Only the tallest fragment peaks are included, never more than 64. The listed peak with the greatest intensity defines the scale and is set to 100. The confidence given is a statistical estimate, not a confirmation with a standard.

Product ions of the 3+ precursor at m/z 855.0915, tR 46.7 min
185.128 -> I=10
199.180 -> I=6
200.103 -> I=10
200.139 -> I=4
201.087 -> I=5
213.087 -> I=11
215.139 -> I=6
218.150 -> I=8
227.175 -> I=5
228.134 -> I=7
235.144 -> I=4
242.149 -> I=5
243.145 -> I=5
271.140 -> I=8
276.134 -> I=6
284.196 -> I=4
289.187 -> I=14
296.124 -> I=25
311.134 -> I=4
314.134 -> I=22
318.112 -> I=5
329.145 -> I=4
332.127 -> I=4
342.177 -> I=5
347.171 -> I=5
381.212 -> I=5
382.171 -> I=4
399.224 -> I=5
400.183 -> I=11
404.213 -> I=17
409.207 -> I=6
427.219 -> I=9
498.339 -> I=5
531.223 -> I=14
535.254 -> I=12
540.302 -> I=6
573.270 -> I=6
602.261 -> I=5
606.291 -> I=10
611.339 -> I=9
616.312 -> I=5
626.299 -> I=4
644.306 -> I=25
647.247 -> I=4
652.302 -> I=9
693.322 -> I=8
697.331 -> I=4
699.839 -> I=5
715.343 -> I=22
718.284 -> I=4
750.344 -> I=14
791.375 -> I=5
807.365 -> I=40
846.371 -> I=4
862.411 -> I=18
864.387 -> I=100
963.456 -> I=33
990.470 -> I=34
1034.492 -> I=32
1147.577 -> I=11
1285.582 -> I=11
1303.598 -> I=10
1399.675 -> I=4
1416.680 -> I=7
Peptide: AGAAEMLAFQPDTIIAVGGGSAMDAAK, probability 0.99
Mods: none | Elemental formula: C110H179N29O37S2 | Monoisotopic mass: 2562.2458 Da | Intensity explained: 89% | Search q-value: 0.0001 | Source protein: Aldehyde-alcohol dehydrogenase (Cthe_0423, A3DCI2) | Taxon: Acetivibrio thermocellus | Observed mass: 2562.253 Da | Order not shown by the fragments: A1-A3, P11-T13, A26-K27
Peaks accounted for: internal LA (185.128); internal II-CO (199.180); b3 (200.103); y2-H2O (200.139); internal AE (201.087); internal PD (213.087); internal TI (215.139); y2 (218.150); internal II (227.175); internal AVG (228.134); a4 (243.145); b4 (271.140); internal FQ (276.134); internal IAV (284.196); y3 (289.187); internal PDT-H2O (296.124); internal PDT (314.134); internal AMD (318.112); internal GAAE (329.145); internal AEM (332.127); internal AFQ (347.171); b5-H2O (382.171); b5 (400.183); y4 (404.213); internal PDTI (427.219); b6 (531.223); y5 (535.254); internal PDTII (540.302); y6 (606.291); internal PDTIIA (611.339); a7 (616.312); b7-H2O (626.299); b7 (644.306); y7 (693.322); b8-H2O (697.331); b8 (715.343); y8 (750.344); y9 (807.365); y10-H2O (846.371); b9 (862.411); y10 (864.387); y11 (963.456); b10 (990.470); y12 (1034.492); y13 (1147.577); b13-H2O (1285.582); b13 (1303.598); b14 (1416.680)

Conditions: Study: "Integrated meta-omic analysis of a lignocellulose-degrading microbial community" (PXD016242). Recorded for this sample: organism: SEM1b microbial consortium (Ruminiclostridium thermocellum, Coprothermobacter proteolyticus, Methanothermobacter thermautotrophicus and others); material: cells from culture; medium: spruce cellulose medium; time: 18 h. Enzymatic digestion was performed using trypsin. Measured on Q Exactive (HCD).